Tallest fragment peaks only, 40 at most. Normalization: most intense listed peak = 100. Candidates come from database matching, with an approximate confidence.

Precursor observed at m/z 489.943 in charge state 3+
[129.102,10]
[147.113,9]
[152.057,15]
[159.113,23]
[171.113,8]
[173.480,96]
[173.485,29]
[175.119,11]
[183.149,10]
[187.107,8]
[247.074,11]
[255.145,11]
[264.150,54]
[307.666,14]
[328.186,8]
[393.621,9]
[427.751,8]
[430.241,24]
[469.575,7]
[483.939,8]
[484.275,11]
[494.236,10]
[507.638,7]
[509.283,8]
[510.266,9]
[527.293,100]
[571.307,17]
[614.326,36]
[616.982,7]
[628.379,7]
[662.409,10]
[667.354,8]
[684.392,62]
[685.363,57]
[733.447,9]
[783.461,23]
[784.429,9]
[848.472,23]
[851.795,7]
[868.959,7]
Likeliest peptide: DKVVEIVASPSAPR - confident, 99%
Modifications: none | Calculated mass: 1466.8093 Da | Bonds covered: 7 of 13 | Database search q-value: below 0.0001 | Protein match: NAD(P)-binding domain-containing protein (CHLRE_11g467755v5, A0A2K3D7X2) | Location: 287-300 | Residues whose order the peaks leave open: D1-E5, S11-P13
Annotated peaks: 175.119 y1, 430.241 y4, 527.293 y5, 264.150 y5^2, 614.326 y6, 307.666 y6^2, 685.363 y7, 784.429 y8, 571.307 b5, 684.392 b6, 783.461 b7, 427.751 b8^2, 255.145 y2-NH3, 509.283 y5-H2O, 510.266 y5-NH3, 483.939 precursor-H2O^3, 171.113 internal VA, 328.186 internal VVE, 484.275 precursor-H2O^3 iso1

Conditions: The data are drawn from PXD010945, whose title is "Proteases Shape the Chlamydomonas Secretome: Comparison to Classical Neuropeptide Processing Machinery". Source species: Chlamydomonas reinhardtii. Conditions of this sample: material: soluble secretome of mating gametes; extract: SDS-PAGE gel slice, tryptic digest. Protein digestion was performed with trypsin. Instrument: Orbitrap Fusion, HCD.